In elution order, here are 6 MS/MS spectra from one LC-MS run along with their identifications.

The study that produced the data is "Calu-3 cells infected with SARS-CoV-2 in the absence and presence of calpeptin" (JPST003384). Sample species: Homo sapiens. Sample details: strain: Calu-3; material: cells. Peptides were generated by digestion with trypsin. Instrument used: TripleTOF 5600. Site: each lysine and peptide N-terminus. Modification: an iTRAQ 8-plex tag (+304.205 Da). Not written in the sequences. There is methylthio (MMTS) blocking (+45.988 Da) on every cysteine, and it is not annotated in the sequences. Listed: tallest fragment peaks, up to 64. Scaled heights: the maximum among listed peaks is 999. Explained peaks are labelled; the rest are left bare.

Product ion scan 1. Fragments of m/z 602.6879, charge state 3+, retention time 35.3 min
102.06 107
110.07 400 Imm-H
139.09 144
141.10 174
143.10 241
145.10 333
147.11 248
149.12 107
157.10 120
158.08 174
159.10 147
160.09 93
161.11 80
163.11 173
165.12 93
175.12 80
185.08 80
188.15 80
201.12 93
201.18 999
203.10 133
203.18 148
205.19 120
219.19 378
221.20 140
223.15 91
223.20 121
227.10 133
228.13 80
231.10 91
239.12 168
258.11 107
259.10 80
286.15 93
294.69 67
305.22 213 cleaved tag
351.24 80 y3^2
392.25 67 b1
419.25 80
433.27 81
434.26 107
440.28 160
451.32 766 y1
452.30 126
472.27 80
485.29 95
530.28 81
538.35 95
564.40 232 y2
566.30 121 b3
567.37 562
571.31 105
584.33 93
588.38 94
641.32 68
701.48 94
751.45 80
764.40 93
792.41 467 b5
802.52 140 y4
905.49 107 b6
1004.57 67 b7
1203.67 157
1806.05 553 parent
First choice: SSSPELVTHLK, probability 99%
Modified residues: only the fixed ones
Formula: C66[13C]14H136N20[15N]2O24
Monoisotopic mass: 1805.0508 Da
Matched intensity: 29%
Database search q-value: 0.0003
Protein's organism: Homo sapiens
Precursor neutral mass: 1805.042 Da

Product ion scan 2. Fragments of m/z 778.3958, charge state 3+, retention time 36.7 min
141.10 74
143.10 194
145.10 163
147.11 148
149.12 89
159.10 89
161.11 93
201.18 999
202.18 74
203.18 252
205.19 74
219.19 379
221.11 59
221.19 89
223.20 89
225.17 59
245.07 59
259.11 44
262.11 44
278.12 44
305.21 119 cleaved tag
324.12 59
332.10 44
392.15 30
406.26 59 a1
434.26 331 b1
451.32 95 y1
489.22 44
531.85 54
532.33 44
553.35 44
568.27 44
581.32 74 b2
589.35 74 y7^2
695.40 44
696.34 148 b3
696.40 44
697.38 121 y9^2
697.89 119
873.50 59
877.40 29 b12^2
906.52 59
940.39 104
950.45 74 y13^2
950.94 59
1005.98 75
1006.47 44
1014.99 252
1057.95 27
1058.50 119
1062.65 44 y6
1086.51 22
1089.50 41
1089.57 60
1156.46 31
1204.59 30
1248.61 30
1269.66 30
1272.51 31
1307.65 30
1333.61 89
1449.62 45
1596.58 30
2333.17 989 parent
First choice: EFDEDSEDRLVNEK, probability 90%
Modified residues: only the fixed ones
Formula: C85[13C]14H157N25[15N]2O37
Monoisotopic mass: 2332.1644 Da
Matched intensity: 30%
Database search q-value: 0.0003
Protein's organism: Homo sapiens
Precursor neutral mass: 2332.166 Da

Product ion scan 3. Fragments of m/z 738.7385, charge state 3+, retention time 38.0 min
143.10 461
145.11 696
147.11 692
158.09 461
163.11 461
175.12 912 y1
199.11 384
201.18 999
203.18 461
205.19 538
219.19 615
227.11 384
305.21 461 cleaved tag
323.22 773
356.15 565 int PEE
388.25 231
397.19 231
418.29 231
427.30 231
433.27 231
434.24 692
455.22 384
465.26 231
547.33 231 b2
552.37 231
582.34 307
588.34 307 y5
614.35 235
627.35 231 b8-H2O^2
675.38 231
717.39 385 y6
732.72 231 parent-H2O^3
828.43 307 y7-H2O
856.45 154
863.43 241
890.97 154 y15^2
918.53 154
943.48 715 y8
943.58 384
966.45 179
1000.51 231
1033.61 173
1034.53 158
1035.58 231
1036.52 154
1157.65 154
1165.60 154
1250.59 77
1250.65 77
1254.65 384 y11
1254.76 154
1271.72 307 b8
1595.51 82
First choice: ELQREPLTPEEVQSVR, probability 90%
Modified residues: only the fixed ones
Formula: C88[13C]7H160N27[15N]O32
Monoisotopic mass: 2213.1959 Da
Matched intensity: 28%
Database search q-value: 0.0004
Protein's organism: Homo sapiens
Precursor neutral mass: 2213.194 Da

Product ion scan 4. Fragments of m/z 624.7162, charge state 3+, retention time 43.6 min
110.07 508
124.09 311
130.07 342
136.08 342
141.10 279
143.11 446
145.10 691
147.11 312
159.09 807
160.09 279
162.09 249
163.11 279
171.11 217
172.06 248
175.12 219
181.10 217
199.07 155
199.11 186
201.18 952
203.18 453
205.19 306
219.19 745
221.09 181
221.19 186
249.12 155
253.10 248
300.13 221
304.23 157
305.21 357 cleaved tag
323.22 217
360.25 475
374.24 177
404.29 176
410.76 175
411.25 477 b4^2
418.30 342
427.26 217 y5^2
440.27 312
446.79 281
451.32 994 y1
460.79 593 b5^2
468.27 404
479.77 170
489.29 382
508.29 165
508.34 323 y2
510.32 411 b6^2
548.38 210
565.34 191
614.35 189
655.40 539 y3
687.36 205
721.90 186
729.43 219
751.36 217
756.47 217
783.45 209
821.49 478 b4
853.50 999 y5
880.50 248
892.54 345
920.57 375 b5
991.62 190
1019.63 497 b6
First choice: RFVNVVPTFGK, probability 99%
Modified residues: only the fixed ones
Formula: C74[13C]14H142N22[15N]2O20
Monoisotopic mass: 1871.1243 Da
Matched intensity: 29%
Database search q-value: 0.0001
Protein's organism: Homo sapiens
Precursor neutral mass: 1871.127 Da

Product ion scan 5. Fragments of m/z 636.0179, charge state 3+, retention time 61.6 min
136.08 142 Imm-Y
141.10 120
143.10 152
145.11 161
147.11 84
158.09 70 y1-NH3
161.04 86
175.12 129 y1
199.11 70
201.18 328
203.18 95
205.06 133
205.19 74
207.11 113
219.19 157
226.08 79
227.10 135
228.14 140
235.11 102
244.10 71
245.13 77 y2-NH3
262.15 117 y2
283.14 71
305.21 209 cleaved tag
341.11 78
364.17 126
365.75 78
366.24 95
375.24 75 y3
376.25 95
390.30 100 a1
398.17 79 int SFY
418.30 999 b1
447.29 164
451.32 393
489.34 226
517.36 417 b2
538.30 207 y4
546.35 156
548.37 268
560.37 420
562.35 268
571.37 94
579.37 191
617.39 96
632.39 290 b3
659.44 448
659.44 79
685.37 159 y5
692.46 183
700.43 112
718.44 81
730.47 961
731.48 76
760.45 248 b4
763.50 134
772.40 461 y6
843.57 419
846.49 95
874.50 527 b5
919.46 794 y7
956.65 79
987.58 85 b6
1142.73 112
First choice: LVDQNIFSFYLSR, probability 99%
Modified residues: only the fixed ones
Formula: C82[13C]7H136N21[15N]O24
Monoisotopic mass: 1905.0303 Da
Matched intensity: 40%
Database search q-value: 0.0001
Protein's organism: Homo sapiens
Precursor neutral mass: 1905.032 Da
Another precursor seems to contribute: LAAVALINAAIQK (3+, m/z 635.41): y1 at 451.32, b3 at 560.37, b4 at 659.44, y3 at 692.46, y4 at 763.50, b7 at 956.65

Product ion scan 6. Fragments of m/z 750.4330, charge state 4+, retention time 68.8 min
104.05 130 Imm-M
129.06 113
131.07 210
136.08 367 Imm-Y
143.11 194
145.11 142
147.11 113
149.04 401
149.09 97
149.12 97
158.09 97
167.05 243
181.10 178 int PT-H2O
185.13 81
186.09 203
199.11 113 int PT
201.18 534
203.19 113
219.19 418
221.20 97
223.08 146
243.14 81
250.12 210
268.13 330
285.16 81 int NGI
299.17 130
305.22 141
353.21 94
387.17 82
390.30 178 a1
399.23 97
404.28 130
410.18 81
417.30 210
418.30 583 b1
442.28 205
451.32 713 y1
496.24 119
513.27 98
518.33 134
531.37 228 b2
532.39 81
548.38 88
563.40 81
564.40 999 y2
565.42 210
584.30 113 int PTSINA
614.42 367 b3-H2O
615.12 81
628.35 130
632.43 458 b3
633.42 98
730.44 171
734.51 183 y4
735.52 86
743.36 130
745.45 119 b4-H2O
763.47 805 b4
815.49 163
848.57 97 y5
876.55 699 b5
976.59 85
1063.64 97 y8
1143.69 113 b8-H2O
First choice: IITMLPTSINAIEAYSGANGILK, probability 90%
Modified residues: only the fixed ones
Formula: C121[13C]14H228N32[15N]2O39S
Monoisotopic mass: 2997.7034 Da
Matched intensity: 49%
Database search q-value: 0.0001
Protein's organism: Homo sapiens
Precursor neutral mass: 2997.703 Da